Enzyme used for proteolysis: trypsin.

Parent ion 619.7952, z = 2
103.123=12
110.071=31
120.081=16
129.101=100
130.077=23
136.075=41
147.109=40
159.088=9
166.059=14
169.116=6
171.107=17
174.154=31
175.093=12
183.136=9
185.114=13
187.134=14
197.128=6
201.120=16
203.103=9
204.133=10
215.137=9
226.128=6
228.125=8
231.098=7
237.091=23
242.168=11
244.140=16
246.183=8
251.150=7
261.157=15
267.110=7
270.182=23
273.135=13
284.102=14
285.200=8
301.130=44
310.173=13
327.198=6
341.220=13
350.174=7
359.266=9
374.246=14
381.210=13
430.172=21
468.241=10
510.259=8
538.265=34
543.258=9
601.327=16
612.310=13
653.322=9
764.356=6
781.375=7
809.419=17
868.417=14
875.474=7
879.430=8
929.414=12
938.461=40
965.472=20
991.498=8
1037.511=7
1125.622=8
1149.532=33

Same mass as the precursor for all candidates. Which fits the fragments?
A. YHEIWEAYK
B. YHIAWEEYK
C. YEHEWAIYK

Answer: A
The b and y ion matches total 10 for A, 5 for B and 5 for C.

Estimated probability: 99%
Ion assignments: 110.071 (Imm-H), 129.101 (y1-H2O), 136.075 (Imm-Y), 273.135 (a2), 301.130 (b2), 310.173 (y2), 381.210 (y3), 430.172 (b3), 510.259 (y4), 538.265 (y8++), 543.258 (b4), 809.419 (y6), 929.414 (b7), 938.461 (y7)